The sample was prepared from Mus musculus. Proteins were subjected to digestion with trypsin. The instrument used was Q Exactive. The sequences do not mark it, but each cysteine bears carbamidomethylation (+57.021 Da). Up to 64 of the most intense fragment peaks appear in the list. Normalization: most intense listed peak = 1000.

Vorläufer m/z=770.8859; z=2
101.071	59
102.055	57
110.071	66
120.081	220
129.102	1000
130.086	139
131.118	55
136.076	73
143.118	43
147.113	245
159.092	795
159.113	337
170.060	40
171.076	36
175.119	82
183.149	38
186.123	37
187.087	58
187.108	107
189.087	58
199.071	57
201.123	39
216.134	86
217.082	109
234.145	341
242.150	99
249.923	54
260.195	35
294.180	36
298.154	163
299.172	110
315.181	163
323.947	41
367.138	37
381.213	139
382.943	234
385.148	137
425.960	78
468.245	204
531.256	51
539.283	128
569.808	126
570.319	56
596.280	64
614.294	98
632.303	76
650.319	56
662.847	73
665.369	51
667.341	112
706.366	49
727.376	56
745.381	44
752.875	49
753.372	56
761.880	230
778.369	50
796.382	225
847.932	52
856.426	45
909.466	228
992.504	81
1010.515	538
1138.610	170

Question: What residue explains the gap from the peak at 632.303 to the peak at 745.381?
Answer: That is a gap of 113.078, so it matches leucine or isoleucine (L/I) (residue mass 113.084).

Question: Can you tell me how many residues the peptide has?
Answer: Number of residues: 13.

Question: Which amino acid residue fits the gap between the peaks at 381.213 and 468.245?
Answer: With a residue mass of 87.032, serine (S) matches the gap of 87.032.

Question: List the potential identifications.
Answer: ESWKTIEQASFSK (confidence 99%)

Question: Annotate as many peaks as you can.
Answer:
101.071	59 Imm-Q
102.055	57 a(1)
110.071	66 unassigned
120.081	220 Imm-F
129.102	1000 y(1)-H2O
130.086	139 y(1)-NH3
131.118	55 unassigned
136.076	73 unassigned
143.118	43 unassigned
147.113	245 y(1)
159.092	795 Imm-W
159.113	337 unassigned
170.060	40 unassigned
171.076	36 unassigned
175.119	82 unassigned
183.149	38 unassigned
186.123	37 unassigned
187.087	58 unassigned
187.108	107 unassigned
189.087	58 a(2)
199.071	57 b(2)-H2O
201.123	39 unassigned
216.134	86 y(2)-H2O
217.082	109 b(2)
234.145	341 y(2)
242.150	99 unassigned
249.923	54 unassigned
260.195	35 unassigned
294.180	36 unassigned
298.154	163 unassigned
299.172	110 unassigned
315.181	163 int WK
323.947	41 unassigned
367.138	37 unassigned
381.213	139 y(3)
382.943	234 unassigned
385.148	137 b(3)-H2O
425.960	78 unassigned
468.245	204 y(4)
531.256	51 b(4)
539.283	128 y(5)
569.808	126 y(10)++
570.319	56 unassigned
596.280	64 unassigned
614.294	98 b(5)-H2O
632.303	76 b(5)
650.319	56 y(6)-NH3
662.847	73 y(11)++
665.369	51 unassigned
667.341	112 y(6)
706.366	49 y(12)++
727.376	56 b(6)-H2O
745.381	44 b(6)
752.875	49 unassigned
753.372	56 unassigned
761.880	230 parent-H2O++
778.369	50 y(7)-H2O
796.382	225 y(7)
847.932	52 unassigned
856.426	45 b(7)-H2O
909.466	228 y(8)
992.504	81 y(9)-H2O
1010.515	538 y(9)
1138.610	170 y(10)

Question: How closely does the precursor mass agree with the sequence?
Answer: theoretical_mz=770.8857; error=+0.2 ppm.

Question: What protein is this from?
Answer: UbiE1 (Tmt1a, Q1XG79), residues 207 to 219.